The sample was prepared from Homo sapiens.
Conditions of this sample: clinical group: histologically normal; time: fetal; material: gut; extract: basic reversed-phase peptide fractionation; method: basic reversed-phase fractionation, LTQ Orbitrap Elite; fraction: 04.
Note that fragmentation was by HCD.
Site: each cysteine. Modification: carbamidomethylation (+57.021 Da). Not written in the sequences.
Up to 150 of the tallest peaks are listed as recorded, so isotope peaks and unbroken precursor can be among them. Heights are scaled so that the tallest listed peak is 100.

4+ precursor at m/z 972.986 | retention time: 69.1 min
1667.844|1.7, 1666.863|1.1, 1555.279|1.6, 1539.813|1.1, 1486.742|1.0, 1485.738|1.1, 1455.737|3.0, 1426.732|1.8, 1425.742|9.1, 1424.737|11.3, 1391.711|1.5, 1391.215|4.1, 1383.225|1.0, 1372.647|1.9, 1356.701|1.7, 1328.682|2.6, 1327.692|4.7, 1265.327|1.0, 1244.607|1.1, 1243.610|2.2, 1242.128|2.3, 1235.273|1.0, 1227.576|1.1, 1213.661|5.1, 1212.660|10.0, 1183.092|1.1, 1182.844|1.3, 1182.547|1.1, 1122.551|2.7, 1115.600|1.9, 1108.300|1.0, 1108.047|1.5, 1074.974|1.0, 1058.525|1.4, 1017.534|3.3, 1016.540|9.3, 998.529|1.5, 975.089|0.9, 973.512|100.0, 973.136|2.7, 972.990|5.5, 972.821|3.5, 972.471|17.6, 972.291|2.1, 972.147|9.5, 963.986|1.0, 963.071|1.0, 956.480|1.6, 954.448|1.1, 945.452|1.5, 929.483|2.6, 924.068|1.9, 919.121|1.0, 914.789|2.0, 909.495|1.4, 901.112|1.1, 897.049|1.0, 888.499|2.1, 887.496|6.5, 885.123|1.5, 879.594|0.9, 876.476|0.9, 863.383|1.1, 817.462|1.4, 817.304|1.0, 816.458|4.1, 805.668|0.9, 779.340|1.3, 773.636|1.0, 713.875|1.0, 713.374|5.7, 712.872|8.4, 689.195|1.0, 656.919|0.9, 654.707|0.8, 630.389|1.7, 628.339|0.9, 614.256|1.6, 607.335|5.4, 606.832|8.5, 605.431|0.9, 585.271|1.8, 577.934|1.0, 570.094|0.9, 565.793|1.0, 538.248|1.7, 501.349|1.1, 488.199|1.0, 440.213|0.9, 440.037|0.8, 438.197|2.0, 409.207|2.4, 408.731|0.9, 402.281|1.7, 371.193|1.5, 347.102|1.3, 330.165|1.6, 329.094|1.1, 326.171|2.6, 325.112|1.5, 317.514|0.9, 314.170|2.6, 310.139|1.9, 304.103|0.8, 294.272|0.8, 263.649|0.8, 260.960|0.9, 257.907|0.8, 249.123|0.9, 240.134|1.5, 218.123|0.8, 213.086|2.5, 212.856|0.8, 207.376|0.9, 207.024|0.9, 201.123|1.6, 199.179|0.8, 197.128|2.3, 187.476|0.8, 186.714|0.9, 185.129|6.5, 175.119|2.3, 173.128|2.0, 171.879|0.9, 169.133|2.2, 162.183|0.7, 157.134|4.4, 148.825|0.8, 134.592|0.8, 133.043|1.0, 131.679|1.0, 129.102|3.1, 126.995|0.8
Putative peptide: ALEGCTFTVEGAGLTEEQKTVEIPDPVEAGEEVKVR with an M+1 precursor (confidence 0.65); or ALEGCTFTVEGAGLTEEQ[Deamidated]KTVEIPDPVEAGEEVKVR (confidence 0.25)
Ions assigned for the first candidate:
- 133.043: imm C(cam)
- 157.134: a2
- 169.133: int PV-CO
- 173.128: int TV-CO
- 175.119: y1
- 185.129: b2
- 197.128: int PV
- 201.123: int TV
- 213.086: int PD
- 249.123: int TF
- 310.139: int PDP
- 314.170: b3
- 326.171: int IPD
- 329.094: int EGC-H2O
- 330.165: int TVE
- 347.102: int EGC
- 371.193: b4
- 402.281: y3
- 408.731: y7^2
- 409.207: int PDPV
- 488.199: int TEEQ
- 501.349: y4
- 538.248: int PDPVE
- 606.832: y11^2
- 607.335: y11^2 13C
- 614.256: b6-H2O
- 630.389: y5
- 712.872: y13^2
- 713.374: y13^2 13C
- 713.875: y13^2 13C2
- 779.340: b7
- 816.458: y7
- 817.462: y7 13C
- 887.496: y8
- 888.499: y8 13C
- 998.529: y9-H2O
- 1016.540: y9
- 1115.600: y10
- 1212.660: y11
- 1213.661: y11 13C
- 1235.273: y34^3
- 1327.692: y12
- 1424.737: y13
- 1425.742: y13 13C
- 1555.279: y29^2
- 1666.863: y15